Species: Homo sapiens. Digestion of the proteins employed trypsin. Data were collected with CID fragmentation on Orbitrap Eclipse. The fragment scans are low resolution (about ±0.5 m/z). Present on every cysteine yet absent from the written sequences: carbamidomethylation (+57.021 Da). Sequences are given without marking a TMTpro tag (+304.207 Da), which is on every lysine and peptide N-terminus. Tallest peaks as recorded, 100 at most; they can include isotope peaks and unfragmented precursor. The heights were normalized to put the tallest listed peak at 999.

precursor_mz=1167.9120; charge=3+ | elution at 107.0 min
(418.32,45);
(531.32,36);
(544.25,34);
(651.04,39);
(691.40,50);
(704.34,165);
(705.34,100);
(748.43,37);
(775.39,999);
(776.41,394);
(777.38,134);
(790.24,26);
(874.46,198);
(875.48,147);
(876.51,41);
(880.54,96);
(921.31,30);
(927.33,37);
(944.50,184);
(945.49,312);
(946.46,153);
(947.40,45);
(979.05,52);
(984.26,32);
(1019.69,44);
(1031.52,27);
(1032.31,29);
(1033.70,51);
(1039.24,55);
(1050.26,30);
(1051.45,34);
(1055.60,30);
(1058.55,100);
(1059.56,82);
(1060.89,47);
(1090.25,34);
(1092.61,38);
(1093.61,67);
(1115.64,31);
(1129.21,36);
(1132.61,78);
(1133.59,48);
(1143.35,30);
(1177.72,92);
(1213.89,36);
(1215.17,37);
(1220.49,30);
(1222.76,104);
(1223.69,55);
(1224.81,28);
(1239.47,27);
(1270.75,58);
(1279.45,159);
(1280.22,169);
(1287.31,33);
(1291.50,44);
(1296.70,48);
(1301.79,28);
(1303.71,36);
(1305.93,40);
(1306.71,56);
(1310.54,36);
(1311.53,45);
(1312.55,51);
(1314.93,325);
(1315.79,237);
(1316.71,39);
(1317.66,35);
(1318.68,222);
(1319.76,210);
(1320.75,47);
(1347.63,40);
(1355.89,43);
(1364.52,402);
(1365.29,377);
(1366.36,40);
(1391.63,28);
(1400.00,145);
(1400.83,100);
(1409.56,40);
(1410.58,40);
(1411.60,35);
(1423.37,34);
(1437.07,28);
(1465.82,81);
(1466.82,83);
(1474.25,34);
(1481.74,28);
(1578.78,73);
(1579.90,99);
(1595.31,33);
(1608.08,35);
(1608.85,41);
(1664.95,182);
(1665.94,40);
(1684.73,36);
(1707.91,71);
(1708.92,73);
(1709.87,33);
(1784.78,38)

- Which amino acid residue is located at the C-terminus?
  R, arginine.

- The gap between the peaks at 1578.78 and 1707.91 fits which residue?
  The gap amounts to 129.13; the matching residue is glutamate (E) at residue mass 129.04.

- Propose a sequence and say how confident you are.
  LLCGPVSTSVFLEDCSDCVLAVACQQLR
P(correct): 99%

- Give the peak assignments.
  418.32 -> b1; 531.32 -> b2; 544.25 -> y4; 691.40 -> b3; 704.34 -> y5; 748.43 -> b4; 775.39 -> y6; 776.41 -> y6 13C; 874.46 -> y7; 944.50 -> b6; 945.49 -> y8; 946.46 -> y8 13C; 1031.52 -> b7; 1058.55 -> y9; 1059.56 -> y9 13C; 1092.61 -> y18^2; 1132.61 -> b8; 1133.59 -> b8 13C; 1222.76 -> b19^2; 1279.45 -> b20^2 or y22^2; 1314.93 -> b21^2; 1318.68 -> b10; 1319.76 -> b10 13C; 1364.52 -> b22^2; 1400.00 -> b23^2; 1465.82 -> b11; 1466.82 -> b11 13C; 1578.78 -> b12; 1707.91 -> b13; 1708.92 -> b13 13C

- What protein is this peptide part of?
  Tubulin-specific chaperone C (TBCC, Q15814), residues 235 to 262.

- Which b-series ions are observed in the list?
  b1, b2, b3, b4, b6, b7, b8, b10, b11, b12, b13, b19, b21, b22 and b23.

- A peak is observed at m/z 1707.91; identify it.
  That's b13 at m/z 1707.91, in other words the first 13 residues (LLCGPVSTSVFLE), charge 1+.